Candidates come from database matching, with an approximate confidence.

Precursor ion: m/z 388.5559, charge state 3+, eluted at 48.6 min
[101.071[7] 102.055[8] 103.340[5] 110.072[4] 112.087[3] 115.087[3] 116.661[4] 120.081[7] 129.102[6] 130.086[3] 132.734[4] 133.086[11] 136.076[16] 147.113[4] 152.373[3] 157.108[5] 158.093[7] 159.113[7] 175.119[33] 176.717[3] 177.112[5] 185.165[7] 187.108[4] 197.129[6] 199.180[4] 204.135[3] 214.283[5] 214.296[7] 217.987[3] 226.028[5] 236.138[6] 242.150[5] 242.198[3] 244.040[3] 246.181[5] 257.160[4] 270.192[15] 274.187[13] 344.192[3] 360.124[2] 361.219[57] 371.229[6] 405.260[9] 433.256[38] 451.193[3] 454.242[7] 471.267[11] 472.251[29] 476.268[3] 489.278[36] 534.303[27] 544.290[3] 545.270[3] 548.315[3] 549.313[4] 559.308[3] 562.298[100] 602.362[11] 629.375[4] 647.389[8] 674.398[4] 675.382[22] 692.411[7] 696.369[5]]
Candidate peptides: {"RIYELQSVR": 0.90}
Monoisotopic mass: 1162.6459 Da
Error: +0.0 ppm
Share of listed intensity explained: 76%
Bonds covered: 7 of 8
Observed mass: 1162.646 Da
Order not fixed by the main ion series: R1-I2
Marked peaks:
[101.071[7][imm. Q] 102.055[8][imm. E] 103.340[5][unknown] 110.072[4][unknown] 112.087[3][imm. R-NH3] 115.087[3][unknown] 116.661[4][unknown] 120.081[7][unknown] 129.102[6][unknown] 130.086[3][unknown] 132.734[4][unknown] 133.086[11][unknown] 136.076[16][imm. Y] 147.113[4][unknown] 152.373[3][unknown] 157.108[5][y1-H2O] 158.093[7][y1-NH3] 159.113[7][int(SV-CO)] 175.119[33][y1] 176.717[3][unknown] 177.112[5][unknown] 185.165[7][unknown] 187.108[4][int(SV)] 197.129[6][unknown] 199.180[4][unknown] 204.135[3][unknown] 214.283[5][unknown] 214.296[7][unknown] 217.987[3][unknown] 226.028[5][unknown] 236.138[6][y4-H2O^2+] 242.150[5][int(LQ)] 242.198[3][a2] 244.040[3][unknown] 246.181[5][unknown] 257.160[4][y2-NH3] 270.192[15][b2] 274.187[13][y2] 344.192[3][y3-NH3] 360.124[2][unknown] 361.219[57][y3] 371.229[6][unknown] 405.260[9][a3] 433.256[38][b3] 451.193[3][unknown] 454.242[7][unknown] 471.267[11][y4-H2O] 472.251[29][y4-NH3] 476.268[3][unknown] 489.278[36][y4] 534.303[27][a4] 544.290[3][b4-H2O] 545.270[3][b4-NH3] 548.315[3][unknown] 549.313[4][unknown] 559.308[3][unknown] 562.298[100][b4] 602.362[11][y5] 629.375[4][unknown] 647.389[8][a5] 674.398[4][unknown] 675.382[22][b5] 692.411[7][unknown] 696.369[5][unknown]]

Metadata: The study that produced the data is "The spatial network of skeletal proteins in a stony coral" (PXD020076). Sampled organism(s): Stylophora pistillata. Conditions of this sample: material: skeleton (cleaned skeletal powder); treatment: BS3 cross-linking; extract: EDTA-soluble skeletal organic matrix. The protease used was trypsin. These spectra were measured on Q Exactive HF.